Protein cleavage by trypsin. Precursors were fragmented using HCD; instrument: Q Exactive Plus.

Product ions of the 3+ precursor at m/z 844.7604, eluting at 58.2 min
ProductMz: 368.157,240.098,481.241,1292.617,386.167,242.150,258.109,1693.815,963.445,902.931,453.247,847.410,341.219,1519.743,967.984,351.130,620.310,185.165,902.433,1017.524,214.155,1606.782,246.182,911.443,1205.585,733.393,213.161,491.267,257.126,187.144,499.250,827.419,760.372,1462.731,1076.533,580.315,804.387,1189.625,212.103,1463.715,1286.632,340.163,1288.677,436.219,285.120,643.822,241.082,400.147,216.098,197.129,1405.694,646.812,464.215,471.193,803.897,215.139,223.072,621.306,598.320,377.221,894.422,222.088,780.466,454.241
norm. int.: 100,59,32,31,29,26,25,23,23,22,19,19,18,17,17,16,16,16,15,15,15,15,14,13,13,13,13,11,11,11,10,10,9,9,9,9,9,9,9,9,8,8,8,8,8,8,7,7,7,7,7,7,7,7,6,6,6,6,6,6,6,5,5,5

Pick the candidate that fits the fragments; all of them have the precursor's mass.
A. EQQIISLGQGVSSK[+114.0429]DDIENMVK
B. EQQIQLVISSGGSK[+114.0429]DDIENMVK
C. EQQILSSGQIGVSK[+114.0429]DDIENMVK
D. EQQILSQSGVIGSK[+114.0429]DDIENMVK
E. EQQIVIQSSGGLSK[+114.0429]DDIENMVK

E - EQQIVIQSSGGLSK[+114.0429]DDIENMVK. The matched b and y ions number 13 for A, 15 for B, 13 for C, 15 for D and 24 for E.

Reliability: 0.99
Assignments: 368.16 b3-H2O, 240.10 b2-H2O, 481.24 b4-H2O, 1292.62 y10, 386.17 b3, 242.15 internal QI, 258.11 b2, 1693.82 y15, 963.45 y8, 902.93 y16-NH3++, 847.41 y15++, 341.22 internal QIV, 1519.74 y13, 967.98 y17++, 620.31 y5, 185.17 internal IV-CO, 902.43 y16-H2O++, 1017.52 y18++, 214.16 internal QI-CO, 1606.78 y14, 246.18 y2, 911.44 y16++, 1205.59 y9, 733.39 y6, 213.16 internal IV, 491.27 y4, 257.13 internal QQ, 499.25 b4, 760.37 y13++, 1462.73 y12, 580.32 b5-H2O, 241.08 b2-NH3, 216.10 internal QS, 1405.69 y11, 646.81 y10++, 803.90 y14++, 598.32 b5, 377.22 y3